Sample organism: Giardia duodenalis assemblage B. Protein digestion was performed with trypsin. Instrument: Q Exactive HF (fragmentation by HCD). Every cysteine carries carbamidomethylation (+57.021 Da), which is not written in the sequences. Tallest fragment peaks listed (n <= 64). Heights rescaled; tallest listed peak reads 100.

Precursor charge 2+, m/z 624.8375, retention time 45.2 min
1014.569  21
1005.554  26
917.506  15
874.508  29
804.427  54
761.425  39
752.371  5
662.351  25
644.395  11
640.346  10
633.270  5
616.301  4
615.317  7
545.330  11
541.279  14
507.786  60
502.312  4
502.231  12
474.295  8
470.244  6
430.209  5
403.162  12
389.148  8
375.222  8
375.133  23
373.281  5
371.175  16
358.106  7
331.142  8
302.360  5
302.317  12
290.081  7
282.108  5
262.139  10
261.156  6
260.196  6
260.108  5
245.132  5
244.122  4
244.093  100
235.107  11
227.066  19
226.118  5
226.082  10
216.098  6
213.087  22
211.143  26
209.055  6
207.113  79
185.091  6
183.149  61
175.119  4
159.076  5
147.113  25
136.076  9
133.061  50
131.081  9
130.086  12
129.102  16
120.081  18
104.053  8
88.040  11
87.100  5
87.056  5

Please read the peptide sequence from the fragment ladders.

Precursor at m/z 624.8375 and 2+, hence neutral mass 1247.660 Da.

y ladder, starting at 19.018 for water plus a proton, read from the C-terminus:
y1 147.113: +128.095 = K
y2 262.139: +115.026 = D
y3 375.222: +113.083 = L/I
y4 474.295: +99.073 = V
y5 545.330: +71.035 = A
y6 644.395: +99.065 = V
y7 804.427: +160.032 = C(+57.02)
y8 917.506: +113.079 = L/I
y9 1014.569: +97.063 = P
Interval from the last y ion to the full peptide (MH+): 234.10 = possibly A + Y, or F + S, or H + P

From these steps alone: {234.10}PLCVAVLDK. Read L as L or I.

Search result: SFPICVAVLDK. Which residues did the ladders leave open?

234.10: SF, 234.100 by calculation
Whole peptide: calculated 1247.658 Da, measured 1247.660.

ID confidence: 0.99
Peaks accounted for:
88.04  Imm-D
120.08  Imm-F
129.10  y1-H2O+
130.09  y1-NH3+
147.11  y1+
207.11  a2+
235.11  b2+
262.14  y2+
331.14  int(CVA)
371.18  int(PIC)
375.22  y3+
430.21  int(CVAV)
470.24  int(PICV)
474.30  y4+
507.79  y9++
541.28  int(PICVA)
545.33  y5+
640.35  int(PICVAV)
644.40  y6+
804.43  y7+
917.51  y8+
1014.57  y9+
Probable co-eluting peptide: DQMLVCELIK [z=2] - b2+ 244.09, y2+ 260.20, y3+ 373.28, b3+ 375.13, y5+ 662.35, y6+ 761.43, y7+ 874.51